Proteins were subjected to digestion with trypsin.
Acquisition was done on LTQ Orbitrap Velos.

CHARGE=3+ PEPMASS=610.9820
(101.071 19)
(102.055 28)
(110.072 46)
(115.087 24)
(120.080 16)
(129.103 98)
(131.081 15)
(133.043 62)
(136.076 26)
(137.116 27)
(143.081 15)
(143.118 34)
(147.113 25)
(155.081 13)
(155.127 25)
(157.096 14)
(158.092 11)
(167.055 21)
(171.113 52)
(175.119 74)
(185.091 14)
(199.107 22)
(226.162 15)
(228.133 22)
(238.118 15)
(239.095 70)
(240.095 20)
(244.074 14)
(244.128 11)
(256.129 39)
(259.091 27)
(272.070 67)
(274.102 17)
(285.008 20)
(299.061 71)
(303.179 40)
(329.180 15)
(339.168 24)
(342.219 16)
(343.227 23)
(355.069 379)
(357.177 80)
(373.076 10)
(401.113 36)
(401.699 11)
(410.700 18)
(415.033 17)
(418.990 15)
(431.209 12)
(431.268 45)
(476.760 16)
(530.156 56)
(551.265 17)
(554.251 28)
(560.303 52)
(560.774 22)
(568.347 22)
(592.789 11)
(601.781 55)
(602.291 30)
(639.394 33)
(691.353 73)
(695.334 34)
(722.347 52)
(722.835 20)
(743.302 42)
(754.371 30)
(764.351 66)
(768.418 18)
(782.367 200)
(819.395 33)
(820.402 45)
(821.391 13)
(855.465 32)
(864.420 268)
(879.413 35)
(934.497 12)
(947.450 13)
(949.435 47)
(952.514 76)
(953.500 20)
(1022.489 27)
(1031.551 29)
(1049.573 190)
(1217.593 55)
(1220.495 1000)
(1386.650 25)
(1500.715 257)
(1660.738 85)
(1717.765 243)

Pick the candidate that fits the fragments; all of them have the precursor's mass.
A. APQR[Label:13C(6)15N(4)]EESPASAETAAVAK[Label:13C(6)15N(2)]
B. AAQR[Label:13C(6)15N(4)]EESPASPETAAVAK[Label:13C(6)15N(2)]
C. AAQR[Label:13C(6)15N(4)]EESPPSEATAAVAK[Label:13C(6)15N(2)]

Which one? C, AAQR[Label:13C(6)15N(4)]EESPPSEATAAVAK[Label:13C(6)15N(2)].

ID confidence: 0.99
Fragment matches: {"y1": 155.127, "y2": 226.162, "y6": 568.347, "y7": 639.394, "y9": 855.465, "y10": 952.514, "y10^2": 476.760, "y11": 1049.573, "b2": 143.081, "b6": 695.334, "b7": 782.367, "b8": 879.413, "y1-H2O": 137.116, "y10-H2O": 934.497, "y11-H2O": 1031.551, "y12-NH3^2": 560.303, "b6-H2O^2": 339.168, "b7-H2O": 764.351, "b8-H2O^2": 431.209, "a2": 115.087, "a7": 754.371, "imm. Q": 101.071, "imm. E": 102.055}